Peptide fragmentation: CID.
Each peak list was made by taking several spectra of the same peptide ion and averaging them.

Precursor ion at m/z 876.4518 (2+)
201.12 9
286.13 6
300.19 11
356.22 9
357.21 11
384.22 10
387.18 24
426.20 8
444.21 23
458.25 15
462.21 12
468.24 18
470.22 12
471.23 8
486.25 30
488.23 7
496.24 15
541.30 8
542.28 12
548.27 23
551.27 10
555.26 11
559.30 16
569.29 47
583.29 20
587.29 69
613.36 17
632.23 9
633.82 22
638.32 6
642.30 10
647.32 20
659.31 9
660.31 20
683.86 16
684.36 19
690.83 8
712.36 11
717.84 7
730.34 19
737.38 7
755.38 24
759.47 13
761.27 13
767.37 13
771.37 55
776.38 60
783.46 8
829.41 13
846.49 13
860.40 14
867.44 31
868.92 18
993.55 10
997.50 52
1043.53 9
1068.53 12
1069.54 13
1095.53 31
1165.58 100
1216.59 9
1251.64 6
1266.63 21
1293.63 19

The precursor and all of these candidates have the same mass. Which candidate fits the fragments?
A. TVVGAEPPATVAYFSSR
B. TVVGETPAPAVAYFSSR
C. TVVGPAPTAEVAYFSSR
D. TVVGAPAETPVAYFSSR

Answer B: TVVGETPAPAVAYFSSR.

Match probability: 99%
Fragment matches: y4 496.24 | y5 659.31 | y6 730.34 | y7 829.41 | y9 997.50 | y10 1068.53 | y11 1165.58 | y11(2+) 583.29 | y12 1266.63 | y12(2+) 633.82 | y15(2+) 776.38 | b2 201.12 | b3 300.19 | b4 357.21 | b5 486.25 | b6 587.29 | b7 684.36 | b8 755.38 | y14-H2O(2+) 717.84 | y15-H2O(2+) 767.37 | b5-H2O 468.24 | b6-H2O 569.29 | b8-H2O 737.38 | a5 458.25 | a6 559.30 | prec-H2O(2+) 867.44 | internal VGE 286.13 | internal VGET 387.18 | y10 M+1 1069.54